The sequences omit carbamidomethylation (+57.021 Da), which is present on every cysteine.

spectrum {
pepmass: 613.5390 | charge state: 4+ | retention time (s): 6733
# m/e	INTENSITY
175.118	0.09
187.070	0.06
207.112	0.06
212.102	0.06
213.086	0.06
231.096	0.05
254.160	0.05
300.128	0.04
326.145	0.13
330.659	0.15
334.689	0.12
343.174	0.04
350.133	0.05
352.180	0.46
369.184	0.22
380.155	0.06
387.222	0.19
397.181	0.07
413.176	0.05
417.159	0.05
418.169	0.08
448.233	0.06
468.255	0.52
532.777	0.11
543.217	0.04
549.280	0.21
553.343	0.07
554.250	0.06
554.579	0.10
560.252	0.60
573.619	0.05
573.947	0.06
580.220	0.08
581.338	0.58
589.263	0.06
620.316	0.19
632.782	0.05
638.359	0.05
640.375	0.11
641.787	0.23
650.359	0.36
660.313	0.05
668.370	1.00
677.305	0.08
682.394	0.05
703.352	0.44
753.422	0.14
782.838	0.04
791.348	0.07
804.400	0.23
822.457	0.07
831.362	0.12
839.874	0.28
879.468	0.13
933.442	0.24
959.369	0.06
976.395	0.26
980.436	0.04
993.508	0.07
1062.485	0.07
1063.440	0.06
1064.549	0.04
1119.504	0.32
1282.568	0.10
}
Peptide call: unidentified
Observed mass: 2450.127 Da

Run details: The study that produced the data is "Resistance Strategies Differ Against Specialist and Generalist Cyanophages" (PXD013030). Experimental condition: organism: Synechococcus; treatment: cyanophage infection. The digesting enzyme was trypsin. Instrument and fragmentation method: Q Exactive, HCD.